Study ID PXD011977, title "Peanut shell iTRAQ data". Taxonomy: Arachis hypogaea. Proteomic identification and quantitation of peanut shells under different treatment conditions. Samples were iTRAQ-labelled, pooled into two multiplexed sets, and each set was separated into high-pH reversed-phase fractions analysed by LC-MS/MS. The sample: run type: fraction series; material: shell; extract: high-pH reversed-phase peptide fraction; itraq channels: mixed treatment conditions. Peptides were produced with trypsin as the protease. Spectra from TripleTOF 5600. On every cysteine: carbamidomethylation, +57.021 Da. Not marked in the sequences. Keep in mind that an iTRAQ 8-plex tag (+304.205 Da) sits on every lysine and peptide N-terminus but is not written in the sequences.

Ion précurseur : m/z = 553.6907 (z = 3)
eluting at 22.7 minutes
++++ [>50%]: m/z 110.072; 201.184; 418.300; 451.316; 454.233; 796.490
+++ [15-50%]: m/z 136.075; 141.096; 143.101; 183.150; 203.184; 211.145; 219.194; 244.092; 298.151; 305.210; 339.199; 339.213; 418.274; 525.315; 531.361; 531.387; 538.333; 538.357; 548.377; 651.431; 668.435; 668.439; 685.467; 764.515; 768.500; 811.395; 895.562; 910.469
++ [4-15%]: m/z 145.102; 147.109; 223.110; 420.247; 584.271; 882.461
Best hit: LIHQVLLSK
Confidence: 99%
Competing matches: none
Theoretical neutral mass: 1658.0704 Da | Mass error: -12.1 ppm | Cleavages seen: 8 of 8 | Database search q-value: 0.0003 | Measured neutral mass: 1658.050 Da
Ions assigned:
- 110.072: Imm-H
- 305.210: whole tag
- 418.300: b1+
- 451.316: y1+
- 531.387: b2+
- 538.357: y2+
- 651.431: y3+
- 668.439: b3+
- 764.515: y4+
- 768.500: a4+
- 796.490: b4+
- 895.562: b5+